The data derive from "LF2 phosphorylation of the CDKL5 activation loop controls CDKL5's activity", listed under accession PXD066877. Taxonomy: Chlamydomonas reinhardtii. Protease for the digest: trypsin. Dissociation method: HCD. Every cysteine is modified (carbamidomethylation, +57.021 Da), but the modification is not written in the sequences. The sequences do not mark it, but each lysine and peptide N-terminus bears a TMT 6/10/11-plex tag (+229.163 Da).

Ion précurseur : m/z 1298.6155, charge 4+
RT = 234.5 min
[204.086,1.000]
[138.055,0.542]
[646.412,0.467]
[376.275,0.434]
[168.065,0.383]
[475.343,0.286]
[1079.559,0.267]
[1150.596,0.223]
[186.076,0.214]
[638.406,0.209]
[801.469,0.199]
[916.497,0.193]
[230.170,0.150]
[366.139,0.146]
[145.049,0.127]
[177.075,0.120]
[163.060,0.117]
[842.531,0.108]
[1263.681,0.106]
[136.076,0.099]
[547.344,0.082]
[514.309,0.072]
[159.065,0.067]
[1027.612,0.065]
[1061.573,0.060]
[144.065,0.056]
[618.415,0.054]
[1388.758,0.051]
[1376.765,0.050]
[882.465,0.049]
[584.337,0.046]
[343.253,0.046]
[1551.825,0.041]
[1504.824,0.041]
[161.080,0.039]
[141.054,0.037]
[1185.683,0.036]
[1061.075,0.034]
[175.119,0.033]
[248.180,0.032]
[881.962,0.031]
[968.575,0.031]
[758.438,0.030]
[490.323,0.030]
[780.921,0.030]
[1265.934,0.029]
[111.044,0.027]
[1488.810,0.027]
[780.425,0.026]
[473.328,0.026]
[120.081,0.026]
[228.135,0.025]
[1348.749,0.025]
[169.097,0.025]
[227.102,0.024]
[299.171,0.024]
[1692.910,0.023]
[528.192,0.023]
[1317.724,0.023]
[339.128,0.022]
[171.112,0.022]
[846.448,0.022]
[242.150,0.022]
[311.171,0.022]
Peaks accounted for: -
Match: none found
Observed mass: 5190.433 Da